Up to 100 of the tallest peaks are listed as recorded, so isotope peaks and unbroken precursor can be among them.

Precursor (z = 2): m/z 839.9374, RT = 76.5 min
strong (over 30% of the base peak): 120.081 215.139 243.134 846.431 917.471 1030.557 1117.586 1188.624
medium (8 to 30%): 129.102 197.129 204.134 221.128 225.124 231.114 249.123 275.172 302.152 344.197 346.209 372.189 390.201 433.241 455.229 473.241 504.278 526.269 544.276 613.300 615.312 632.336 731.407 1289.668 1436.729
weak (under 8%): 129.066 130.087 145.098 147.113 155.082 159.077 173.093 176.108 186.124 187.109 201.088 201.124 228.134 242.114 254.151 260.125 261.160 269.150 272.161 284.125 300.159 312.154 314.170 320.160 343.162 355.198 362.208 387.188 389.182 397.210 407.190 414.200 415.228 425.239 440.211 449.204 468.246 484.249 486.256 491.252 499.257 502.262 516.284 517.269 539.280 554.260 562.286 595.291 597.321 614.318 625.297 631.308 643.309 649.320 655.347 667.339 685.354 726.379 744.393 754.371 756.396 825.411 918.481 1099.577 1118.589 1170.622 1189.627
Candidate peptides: {"ELFTASLADVQASAAGK": "99%"}
Modified residues: none
Intensity explained: 83%
Backbone bonds with an ion: 15 of 16
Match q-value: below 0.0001
Assigned peaks:
immonium F 120.08
y10 917.47
y12 1117.59
b2 243.13
a2 215.14
y9 846.43
y13 1188.62
y11 1030.56
y14 1289.67
y5 433.24
y8 731.41
y7 632.34
y6 504.28
y2 204.13
int FT 249.12
int FT-H2O 231.11
y4 346.21
b4-H2O 473.24
int FT-CO 221.13
y3 275.17
b3 390.20
b2-H2O 225.12
int FTA-H2O 302.15
b3-H2O 372.19
b5-H2O 544.28
y7-NH3 615.31
y1-H2O 129.10
y15 1436.73
b6-H2O 631.31
b4 491.25
y1 147.11
int TA 173.09
int SL 201.12
int TAS-H2O 242.11
y12 13C 1118.59
y10 13C 918.48
y5-H2O 415.23
int ADVQ 414.20
int FTA 320.16
y12-H2O 1099.58
a3 362.21
int VQ 228.13
y13-H2O 1170.62
int SLAD 387.19
int TAS 260.13
b5 562.29
y1-NH3 130.09
int ASL-H2O 254.15
y13 13C 1189.63
y2-H2O 186.12
int AG 129.07
int LF 261.16
int TA-CO 145.10
int TA-H2O 155.08
int AS 159.08
int DVQ 343.16
b7-H2O 744.39
y2-NH3 187.11
int ASL 272.16
b6 649.32
int FTAS 407.19

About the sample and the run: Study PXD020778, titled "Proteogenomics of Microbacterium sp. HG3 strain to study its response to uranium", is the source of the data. The sample material stems from Microbacterium sp. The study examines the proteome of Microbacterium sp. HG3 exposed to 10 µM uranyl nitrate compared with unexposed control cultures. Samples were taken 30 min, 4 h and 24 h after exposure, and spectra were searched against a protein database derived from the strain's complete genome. Experimental condition: strain: HG3. Digestion: trypsin. Data were collected on Q Exactive HF.